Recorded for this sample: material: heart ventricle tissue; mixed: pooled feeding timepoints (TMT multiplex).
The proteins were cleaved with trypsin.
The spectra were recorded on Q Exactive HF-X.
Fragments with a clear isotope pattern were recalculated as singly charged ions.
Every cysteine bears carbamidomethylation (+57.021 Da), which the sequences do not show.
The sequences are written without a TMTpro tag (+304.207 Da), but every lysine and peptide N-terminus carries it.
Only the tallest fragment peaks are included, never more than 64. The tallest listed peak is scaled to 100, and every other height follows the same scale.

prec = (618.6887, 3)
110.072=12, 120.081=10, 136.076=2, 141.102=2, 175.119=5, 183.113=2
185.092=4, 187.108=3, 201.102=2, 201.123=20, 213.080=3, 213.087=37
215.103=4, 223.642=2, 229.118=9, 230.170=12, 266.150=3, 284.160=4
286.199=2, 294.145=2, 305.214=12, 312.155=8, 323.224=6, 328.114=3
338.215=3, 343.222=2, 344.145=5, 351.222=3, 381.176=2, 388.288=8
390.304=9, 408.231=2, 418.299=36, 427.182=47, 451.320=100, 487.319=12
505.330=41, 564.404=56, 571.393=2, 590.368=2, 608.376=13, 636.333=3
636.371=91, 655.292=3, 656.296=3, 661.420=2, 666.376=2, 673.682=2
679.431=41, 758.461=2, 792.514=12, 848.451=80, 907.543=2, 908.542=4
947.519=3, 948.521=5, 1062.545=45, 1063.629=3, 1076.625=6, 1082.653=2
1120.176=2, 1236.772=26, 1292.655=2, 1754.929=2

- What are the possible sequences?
  1. ISMPDVDLDLK (very high)

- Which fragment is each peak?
  185.092 -> PD-CO internal; 187.108 -> DV-CO internal; 201.123 -> DL-CO internal; 213.087 -> PD internal; 215.103 -> DV internal; 229.118 -> DL internal; 305.214 -> tag ion; 312.155 -> PDV internal; 344.145 -> DLD internal; 390.304 -> a1; 418.299 -> b1; 427.182 -> PDVD internal; 451.320 -> y1; 487.319 -> b2-H2O; 505.330 -> b2; 564.404 -> y2; 608.376 -> a3; 636.371 -> b3; 655.292 -> PDVDLD internal; 661.420 -> y3-H2O; 679.431 -> y3; 792.514 -> y4; 848.451 -> b5; 907.543 -> y5; 947.519 -> b6; 1062.545 -> b7

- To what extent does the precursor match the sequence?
  The calculated value is m/z 618.6895, and the resulting error is -1.2 ppm.

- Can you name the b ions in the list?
  b1, b2, b3, b5, b6 and b7.